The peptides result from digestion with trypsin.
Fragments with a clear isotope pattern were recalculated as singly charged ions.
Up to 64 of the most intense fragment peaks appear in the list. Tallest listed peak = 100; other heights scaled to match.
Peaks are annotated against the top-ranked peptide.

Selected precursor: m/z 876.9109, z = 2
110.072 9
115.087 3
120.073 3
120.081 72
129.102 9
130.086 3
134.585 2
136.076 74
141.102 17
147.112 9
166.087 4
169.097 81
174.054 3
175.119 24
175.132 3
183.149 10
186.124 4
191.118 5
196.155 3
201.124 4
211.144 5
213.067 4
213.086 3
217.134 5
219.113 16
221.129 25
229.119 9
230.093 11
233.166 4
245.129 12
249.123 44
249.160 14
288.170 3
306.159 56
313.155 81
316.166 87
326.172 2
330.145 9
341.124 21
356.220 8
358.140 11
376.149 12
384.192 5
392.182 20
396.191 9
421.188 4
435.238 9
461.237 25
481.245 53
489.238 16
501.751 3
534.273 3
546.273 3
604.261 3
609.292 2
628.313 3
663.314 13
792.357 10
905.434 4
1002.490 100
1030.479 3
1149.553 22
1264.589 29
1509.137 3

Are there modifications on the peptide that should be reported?
Modified: yes (cyclisation to pyroglutamate on the N-terminus).

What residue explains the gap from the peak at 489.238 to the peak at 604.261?
The gap is 115.023, which matches aspartate (D), residue mass 115.027.

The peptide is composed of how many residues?
Number of residues: 14.

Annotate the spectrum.
175.119 y1+ +R | 306.159 y2+ +M | 421.188 y3+ +D | 534.273 y4+ +L | 663.314 y5+ +E | 792.357 y6+ +E | 905.434 y7+ +L | 1002.490 y8+ +P | 501.751 y8++ | 1149.553 y9+ +F | 1264.589 y10+ +D | 213.086 b2+ +[Gln->pyro-Glu]-QT | 376.149 b3+ +Y | 489.238 b4+ +I | 604.261 b5+ +D | 358.140 b3-H2O+ | 461.237 a4+ | 183.149 internal-PL-CO | 201.124 internal-ID-CO | 211.144 internal-PL | 217.134 internal-FP-CO | 229.119 internal-ID | 245.129 internal-FP | 392.182 internal-YID | 120.081 imm(F) | 136.076 imm(Y)

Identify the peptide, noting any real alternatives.
[Gln->pyro-Glu]-QTYIDFPLEELDMR
How sure: 99%

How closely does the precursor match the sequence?
The calculated m/z comes out at 876.9111, for an error of -0.2 ppm.

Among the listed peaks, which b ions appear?
b2, b3, b4 and b5.